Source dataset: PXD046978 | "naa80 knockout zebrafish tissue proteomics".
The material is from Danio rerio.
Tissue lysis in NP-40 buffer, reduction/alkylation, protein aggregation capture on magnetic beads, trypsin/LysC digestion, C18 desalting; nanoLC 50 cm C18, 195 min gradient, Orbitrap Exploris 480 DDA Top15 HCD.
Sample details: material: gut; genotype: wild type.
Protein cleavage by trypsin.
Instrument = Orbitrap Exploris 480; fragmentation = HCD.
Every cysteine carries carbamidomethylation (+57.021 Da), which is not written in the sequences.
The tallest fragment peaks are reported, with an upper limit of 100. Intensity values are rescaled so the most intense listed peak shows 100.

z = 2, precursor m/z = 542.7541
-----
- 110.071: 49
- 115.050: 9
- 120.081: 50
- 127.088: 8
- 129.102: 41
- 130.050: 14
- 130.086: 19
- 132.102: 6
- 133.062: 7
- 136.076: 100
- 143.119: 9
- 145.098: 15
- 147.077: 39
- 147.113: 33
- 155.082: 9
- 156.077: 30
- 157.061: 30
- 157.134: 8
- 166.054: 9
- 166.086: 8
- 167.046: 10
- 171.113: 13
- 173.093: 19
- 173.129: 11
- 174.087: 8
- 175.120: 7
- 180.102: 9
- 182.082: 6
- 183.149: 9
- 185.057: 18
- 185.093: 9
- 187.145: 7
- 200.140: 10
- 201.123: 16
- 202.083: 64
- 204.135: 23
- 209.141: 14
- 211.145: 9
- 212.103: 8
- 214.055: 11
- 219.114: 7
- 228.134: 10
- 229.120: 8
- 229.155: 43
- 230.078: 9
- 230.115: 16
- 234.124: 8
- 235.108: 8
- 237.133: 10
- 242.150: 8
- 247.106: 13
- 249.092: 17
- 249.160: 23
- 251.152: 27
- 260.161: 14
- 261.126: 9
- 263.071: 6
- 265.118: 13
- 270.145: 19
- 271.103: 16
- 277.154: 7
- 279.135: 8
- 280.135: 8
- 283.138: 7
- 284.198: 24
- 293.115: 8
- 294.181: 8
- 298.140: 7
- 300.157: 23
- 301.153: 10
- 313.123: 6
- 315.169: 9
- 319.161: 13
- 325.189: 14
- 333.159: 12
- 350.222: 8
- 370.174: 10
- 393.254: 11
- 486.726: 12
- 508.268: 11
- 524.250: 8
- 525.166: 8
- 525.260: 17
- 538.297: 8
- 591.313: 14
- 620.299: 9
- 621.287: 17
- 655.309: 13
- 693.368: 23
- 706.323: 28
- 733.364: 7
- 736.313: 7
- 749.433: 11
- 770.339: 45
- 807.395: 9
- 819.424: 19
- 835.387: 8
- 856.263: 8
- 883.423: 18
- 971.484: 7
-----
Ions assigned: y(1) 147.113, y(3) 393.254, y(4) 508.268, y(5) 655.309, y(6) 770.339, y(7) 883.423, b(2) 202.083, b(3) 315.169, y(1)-H2O 129.102, y(1)-NH3 130.086, y(2)-NH3 229.155, y(5)-CH4SO 591.313, y(7)-CH4SO 819.424, b(2)-NH3 185.057, b(3)-NH3 298.140, a(2) 174.087, internal-DM[+15.9949]DF 525.166, imm F 120.081
Interpretation: SNIDM[+15.9949]DFVK
Reliability: 0.98
Close rivals: none close
Modified residues: oxidation on M5; Calculated mass: 1083.4907 Da; Precursor mass error: +2.8 ppm; Cleavages seen: 6 of 8; From protein: Motile sperm domain-containing 2 (mospd2, A0A2R8QKX7); Location: 163-171; Taxon: Danio rerio; Precursor neutral mass: 1083.494 Da